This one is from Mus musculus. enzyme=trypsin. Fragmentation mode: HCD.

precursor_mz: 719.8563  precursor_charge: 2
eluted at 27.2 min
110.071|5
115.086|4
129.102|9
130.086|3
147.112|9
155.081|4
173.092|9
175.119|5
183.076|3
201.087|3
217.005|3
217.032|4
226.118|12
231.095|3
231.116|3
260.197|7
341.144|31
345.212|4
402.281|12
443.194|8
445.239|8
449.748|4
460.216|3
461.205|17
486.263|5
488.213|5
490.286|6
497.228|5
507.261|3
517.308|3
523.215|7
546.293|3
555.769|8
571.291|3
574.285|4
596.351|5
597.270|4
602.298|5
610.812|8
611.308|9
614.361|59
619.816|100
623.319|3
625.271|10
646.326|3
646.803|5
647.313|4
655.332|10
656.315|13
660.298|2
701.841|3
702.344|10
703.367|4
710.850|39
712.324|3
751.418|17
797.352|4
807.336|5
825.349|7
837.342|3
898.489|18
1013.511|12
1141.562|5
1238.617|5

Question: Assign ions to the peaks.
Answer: 110.071 is immonium H | 129.102 is y1-H2O | 130.086 is y1-NH3 | 147.112 is y1 | 173.092 is a2 | 183.076 is b2-H2O | 201.087 is b2 | 226.118 is internal-PQ | 341.144 is internal-PQD | 402.281 is y3 | 449.748 is y7++ | 488.213 is internal-PQDF | 507.261 is y8++ | 517.308 is y4 | 523.215 is b5-H2O | 571.291 is y9++ | 596.351 is y5-H2O | 597.270 is b10++ | 610.812 is y10-H2O++ | 611.308 is y10-NH3++ | 614.361 is y5 | 619.816 is y10++ | 625.271 is internal-PQDFH | 646.326 is y11-H2O++ | 646.803 is b11++ | 655.332 is y11++ | 710.850 is precursor-H2O++ | 751.418 is y6 | 797.352 is a7 | 807.336 is b7-H2O | 825.349 is b7 | 898.489 is y7 | 1013.511 is y8 | 1141.562 is y9 | 1238.617 is y10

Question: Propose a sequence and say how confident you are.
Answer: EAPQDFHPDRVK
Confidence: high, 99%

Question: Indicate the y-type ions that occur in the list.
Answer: y1, y3, y4, y5, y6, y7, y8, y9, y10 and y11.

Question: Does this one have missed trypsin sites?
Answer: 1 (after R10).